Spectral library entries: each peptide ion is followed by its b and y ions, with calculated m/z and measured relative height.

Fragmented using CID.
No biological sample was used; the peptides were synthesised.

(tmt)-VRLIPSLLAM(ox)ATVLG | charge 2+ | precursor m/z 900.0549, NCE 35
485.340:23 b2,
561.384:45 b8^2,
596.903:114 b9^2,
598.424:45 b3,
670.420:159 b10^2,
678.349:68 y7,
705.939:409 b11^2,
711.508:749 b4,
756.463:772 b12^2,
805.997:500 b13^2,
862.539:999 b14^2,
1008.677:68 b7,
1088.602:45 y11,
1121.761:91 b8,
1192.798:114 b9,
1339.833:45 b10

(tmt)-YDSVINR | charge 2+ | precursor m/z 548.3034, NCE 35
175.119:140 y1,
289.162:30 y2,
352.190:10 y6^2,
393.234:120 b1,
402.246:50 y3,
501.314:70 y4,
508.260:979 b2,
588.346:999 y5,
595.292:120 b3,
694.361:410 b4,
703.373:140 y6,
807.445:420 b5,
921.488:370 b6

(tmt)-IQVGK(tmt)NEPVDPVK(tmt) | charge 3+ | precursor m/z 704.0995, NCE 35
343.254:50 b1,
376.276:100 y1,
471.313:40 b2,
475.344:10 y2,
492.834:40 b5^2,
549.855:40 b6^2,
570.381:30 b3,
572.397:909 y3,
614.377:380 b7^2,
627.403:10 b4,
662.903:60 b8^2,
687.424:40 y4,
712.437:60 b9^2,
769.951:999 b10^2,
770.959:829 y10^2,
820.493:30 y11^2,
868.011:50 b12^2,
883.545:140 y6,
884.522:120 y12^2,
1227.746:10 b7,
1538.894:20 b10

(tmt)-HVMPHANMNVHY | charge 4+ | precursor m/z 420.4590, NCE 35
182.081:384 y1,
184.118:61 b1^2,
233.652:108 b2^2,
277.821:246 b5^3,
299.173:169 b3^2,
301.500:230 b6^3,
319.140:200 y2,
332.150:31 y5^2,
339.515:999 b7^3,
347.699:61 b4^2,
367.229:507 b1,
383.195:138 b8^3,
389.171:77 y6^2,
405.180:246 y10^3,
438.202:61 y11^3,
451.747:92 b6^2,
454.232:77 b10^3,
466.298:538 b2,
493.219:184 y8^2,
499.918:553 b11^3,
508.768:154 b7^2,
532.251:246 y4,
541.745:753 y9^2,
574.289:277 b8^2,
597.338:476 b3,
607.266:200 y10^2,
631.310:891 b9^2,
656.800:61 y11^2,
663.292:230 y5,
680.844:692 b10^2,
694.391:15 b4,
777.335:123 y6,
831.450:31 b5,
848.372:46 y7

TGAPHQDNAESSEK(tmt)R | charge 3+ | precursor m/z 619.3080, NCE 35
266.692:143 y2^2,
418.245:428 y5^2,
464.225:95 b5,
482.767:48 y6^2,
511.220:999 b10^2,
518.285:48 y7^2,
532.377:48 y2,
575.307:238 y8^2,
592.284:190 b6,
598.252:143 b12^2,
632.820:285 y9^2,
696.849:999 y10^2,
707.311:95 b7,
765.379:428 y11^2,
813.905:714 y12^2,
1021.433:48 b10

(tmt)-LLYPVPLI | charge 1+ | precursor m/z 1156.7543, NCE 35
342.239:50 y3,
343.254:50 b1,
456.338:270 b2,
538.360:40 y5,
619.402:749 b3,
701.423:80 y6,
716.454:140 b4,
814.507:80 y7,
815.523:999 b5,
912.576:60 b6,
1025.660:450 b7

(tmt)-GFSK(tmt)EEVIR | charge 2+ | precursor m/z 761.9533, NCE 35
258.661:20 y4^2,
287.192:70 b1,
288.203:40 y2,
387.271:500 y3,
434.260:90 b2,
439.779:50 b4^2,
501.811:60 y6^2,
504.300:150 b5^2,
516.314:719 y4,
521.292:40 b3,
545.327:40 y7^2,
568.821:500 b6^2,
618.861:959 y8^2,
645.357:80 y5,
674.897:999 b8^2,
878.550:90 b4,
1002.615:60 y6,
1007.593:649 b5,
1089.646:130 y7,
1136.635:619 b6,
1235.704:350 b7,
1236.715:290 y8,
1348.788:829 b8

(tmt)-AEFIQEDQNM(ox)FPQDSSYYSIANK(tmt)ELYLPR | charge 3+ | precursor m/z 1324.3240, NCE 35
385.256:28 y3,
430.250:55 b2,
577.318:111 b3,
631.377:83 y8^2,
661.403:83 y5,
666.896:83 y9^2,
690.402:111 b4,
766.954:55 y11^2,
790.446:28 y6,
818.461:83 b5,
930.017:83 y13^2,
947.504:166 b6,
973.533:55 y14^2,
1017.049:999 y15^2,
1062.531:389 b7,
1074.562:83 y16^2,
1138.592:55 y17^2,
1147.704:83 y7,
1187.118:638 y18^2,
1190.589:83 b8,
1260.652:916 y19^2,
1261.747:250 y8,
1304.632:278 b9,
1332.784:83 y9,
1334.170:55 y20^2,
1445.868:83 y10,
1451.667:83 b10,
1455.221:305 y22^2,
1512.734:194 y23^2,
1532.900:111 y11,
1577.255:139 y24^2,
1591.263:55 b23^2,
1598.736:250 b11,
1641.285:83 y25^2,
1655.784:83 b24^2,
1695.789:83 b12,
1697.827:83 y26^2,
1771.361:28 y27^2,
1793.858:111 b26^2,
1835.882:83 y28^2,
1850.400:55 b27^2,
1898.927:111 b28^2,
1938.874:250 b14

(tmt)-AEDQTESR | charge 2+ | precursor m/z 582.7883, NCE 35
175.119:50 y1,
262.151:549 y2,
301.207:40 b1,
391.194:20 y3,
430.250:130 b2,
492.241:50 y4,
545.277:999 b3,
620.300:619 y5,
673.335:100 b4,
735.327:100 y6,
774.383:130 b5,
864.369:60 y7,
903.426:649 b6,
990.458:120 b7

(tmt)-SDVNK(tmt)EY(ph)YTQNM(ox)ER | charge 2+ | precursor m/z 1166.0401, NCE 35
432.229:559 b2,
451.197:30 y3,
531.298:150 b3,
565.240:90 y4,
600.723:10 y8^2,
645.341:140 b4,
665.245:10 y9^2,
687.839:40 b7^2,
693.298:60 y5,
769.371:30 b8^2,
794.346:130 y6,
819.894:20 b9^2,
843.873:70 y10^2,
883.924:70 b10^2,
900.895:400 y11^2,
940.945:180 b11^2,
950.429:999 y12^2,
957.409:140 y7,
1002.598:440 b5,
1007.943:340 y13^2,
1014.463:30 b12^2,
1078.984:280 b13^2,
1131.641:509 b6,
1200.439:260 y8,
1329.482:90 y9,
1374.671:120 b7,
1537.734:120 b8,
1638.782:50 b9,
1686.740:120 y10,
1766.840:70 b10,
1800.783:90 y11,
1880.883:50 b11,
1899.851:320 y12

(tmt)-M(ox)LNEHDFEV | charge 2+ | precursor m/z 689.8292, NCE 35
435.721:50 b5^2,
493.234:280 b6^2,
566.768:320 b7^2,
604.333:20 b3,
631.290:999 b8^2,
646.283:40 y5,
733.375:60 b4,
870.434:50 b5,
985.461:40 b6